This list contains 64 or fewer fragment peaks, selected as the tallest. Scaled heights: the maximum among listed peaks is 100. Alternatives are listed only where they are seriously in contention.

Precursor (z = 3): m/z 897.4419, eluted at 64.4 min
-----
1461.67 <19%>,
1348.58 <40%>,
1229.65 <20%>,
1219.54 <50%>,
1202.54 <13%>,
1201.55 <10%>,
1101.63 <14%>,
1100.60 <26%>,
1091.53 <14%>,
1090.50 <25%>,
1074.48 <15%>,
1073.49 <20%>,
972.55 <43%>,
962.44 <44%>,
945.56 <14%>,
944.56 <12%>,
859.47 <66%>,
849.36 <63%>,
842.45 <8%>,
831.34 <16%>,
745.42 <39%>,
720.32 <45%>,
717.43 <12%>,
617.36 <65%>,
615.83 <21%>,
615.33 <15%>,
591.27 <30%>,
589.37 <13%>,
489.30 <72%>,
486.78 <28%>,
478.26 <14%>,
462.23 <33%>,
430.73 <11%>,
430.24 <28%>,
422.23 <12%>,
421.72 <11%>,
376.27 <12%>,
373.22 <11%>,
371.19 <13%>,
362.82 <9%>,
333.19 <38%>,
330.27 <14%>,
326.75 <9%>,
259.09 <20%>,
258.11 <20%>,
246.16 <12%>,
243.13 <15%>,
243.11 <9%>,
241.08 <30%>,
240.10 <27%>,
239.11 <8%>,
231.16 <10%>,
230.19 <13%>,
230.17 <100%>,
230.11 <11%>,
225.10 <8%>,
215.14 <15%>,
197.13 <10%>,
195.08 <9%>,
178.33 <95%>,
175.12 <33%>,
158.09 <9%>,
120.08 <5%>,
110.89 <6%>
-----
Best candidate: K(+229.16)MQQNIQELEEQLEEEESAR
Confidence: 99%
Modified residues: a TMT 6/10/11-plex tag on K1
Molecular formula: C108[13C]4H185N30[15N]O43S
Calculated monoisotopic mass: 2689.3068 Da
Error: -1.1 ppm
Bonds covered: 18 of 19
Neutral mass: 2689.304 Da
Fragment ions:
-----
1461.67 <19%> y12,
1348.58 <40%> y11,
1229.65 <20%> b8,
1219.54 <50%> y10,
1202.54 <13%> none,
1201.55 <10%> none,
1101.63 <14%> none,
1100.60 <26%> b7,
1091.53 <14%> none,
1090.50 <25%> y9,
1074.48 <15%> none,
1073.49 <20%> y9-NH3,
972.55 <43%> b6,
962.44 <44%> y8,
945.56 <14%> a6 M+1,
944.56 <12%> a6,
859.47 <66%> b5,
849.36 <63%> y7,
842.45 <8%> none,
831.34 <16%> y7-H2O,
745.42 <39%> b4,
720.32 <45%> y6,
717.43 <12%> a4,
617.36 <65%> b3,
615.83 <21%> b8²⁺ M+1,
615.33 <15%> b8²⁺,
591.27 <30%> y5,
589.37 <13%> a3,
489.30 <72%> b2,
486.78 <28%> b6²⁺,
478.26 <14%> b6-NH3²⁺,
462.23 <33%> y4,
430.73 <11%> none,
430.24 <28%> b5²⁺,
422.23 <12%> b5-NH3²⁺ M+1,
421.72 <11%> b5-NH3²⁺,
376.27 <12%> none,
373.22 <11%> b4²⁺,
371.19 <13%> internal-IQE,
362.82 <9%> none,
333.19 <38%> y3,
330.27 <14%> a1,
326.75 <9%> none,
259.09 <20%> internal-EE,
258.11 <20%> internal-QE,
246.16 <12%> y2,
243.13 <15%> internal-EL,
243.11 <9%> internal-QN,
241.08 <30%> internal-EE-H2O,
240.10 <27%> internal-QE-H2O,
239.11 <8%> none,
231.16 <10%> none,
230.19 <13%> none,
230.17 <100%> intact tag,
230.11 <11%> internal-QE-CO,
225.10 <8%> none,
215.14 <15%> internal-EL-CO,
197.13 <10%> none,
195.08 <9%> none,
178.33 <95%> none,
175.12 <33%> y1,
158.09 <9%> y1-NH3,
120.08 <5%> none,
110.89 <6%> none
-----

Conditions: This one is from Homo sapiens. Conditions of this sample: material: cultured cells. The peptides come from proteins digested with trypsin. Spectra were acquired by HCD fragmentation; the instrument was Orbitrap Fusion Lumos.